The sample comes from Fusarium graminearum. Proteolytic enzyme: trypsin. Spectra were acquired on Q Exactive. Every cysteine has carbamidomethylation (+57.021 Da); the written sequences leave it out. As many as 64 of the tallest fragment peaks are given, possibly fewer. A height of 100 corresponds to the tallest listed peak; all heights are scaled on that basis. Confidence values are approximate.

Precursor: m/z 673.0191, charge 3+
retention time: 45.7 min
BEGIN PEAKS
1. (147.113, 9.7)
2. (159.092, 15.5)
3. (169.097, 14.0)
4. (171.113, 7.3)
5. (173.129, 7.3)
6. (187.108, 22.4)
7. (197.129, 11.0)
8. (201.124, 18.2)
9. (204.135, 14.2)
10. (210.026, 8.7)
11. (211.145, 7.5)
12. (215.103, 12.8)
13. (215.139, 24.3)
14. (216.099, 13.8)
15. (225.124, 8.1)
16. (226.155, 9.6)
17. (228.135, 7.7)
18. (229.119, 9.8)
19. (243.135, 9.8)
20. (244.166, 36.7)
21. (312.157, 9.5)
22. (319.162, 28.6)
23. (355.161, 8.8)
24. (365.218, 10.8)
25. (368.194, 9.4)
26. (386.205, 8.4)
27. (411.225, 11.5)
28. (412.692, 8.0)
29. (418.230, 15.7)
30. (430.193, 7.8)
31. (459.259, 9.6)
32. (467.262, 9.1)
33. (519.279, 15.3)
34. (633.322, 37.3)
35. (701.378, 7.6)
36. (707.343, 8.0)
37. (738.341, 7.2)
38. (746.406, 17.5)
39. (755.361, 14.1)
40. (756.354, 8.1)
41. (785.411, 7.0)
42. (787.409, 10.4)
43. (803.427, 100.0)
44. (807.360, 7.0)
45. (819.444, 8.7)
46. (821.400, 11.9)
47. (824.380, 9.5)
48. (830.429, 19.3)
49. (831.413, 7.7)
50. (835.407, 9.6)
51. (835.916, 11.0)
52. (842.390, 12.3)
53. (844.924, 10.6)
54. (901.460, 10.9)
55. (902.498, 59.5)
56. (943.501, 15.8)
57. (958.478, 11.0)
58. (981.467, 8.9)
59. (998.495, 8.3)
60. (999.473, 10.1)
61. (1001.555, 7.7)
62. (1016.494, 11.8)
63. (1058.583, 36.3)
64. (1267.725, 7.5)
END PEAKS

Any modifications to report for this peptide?
No, nothing to report.

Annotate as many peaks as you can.
y(1) (147.113) | y(2) (204.135) | y(3) (319.162) | y(4) (418.230) | y(5) (519.279) | y(6) (633.322) | y(7) (746.406) | y(8) (803.427) | y(9) (902.498) | y(11) (1058.583) | b(2) (243.135) | b(10) (1016.494) | y(2)-NH3 (187.108) | y(8)-H2O (785.411) | b(2)-H2O (225.124) | b(3)-H2O (312.157) | b(4)-H2O (411.225) | b(7)-H2O (755.361) | b(8)-H2O (842.390) | b(10)-NH3 (999.473) | a(2) (215.139) | GI internal (171.113) | LS-CO internal (173.129) | LS internal (201.124) | VD internal (215.103) | NT internal (216.099) | IN internal (228.135) | VE internal (229.119) | GINT internal (386.205) | SVEN internal (430.193)

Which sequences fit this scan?
ELSVENTSVGVVGINTVDGK
Probability: 0.99
Other possibilities: -

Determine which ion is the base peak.
You are looking at y(8) at m/z 803.427, which corresponds to the last 8 residues (GINTVDGK), charge 1+.

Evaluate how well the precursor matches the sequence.
m/z calculated: 673.0198. Resulting error: -1.0 ppm.

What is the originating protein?
Proteasome subunit alpha type (FUG_LOCUS337035, A0A2H3HR05, Gibberella zeae), residues 204 to 223.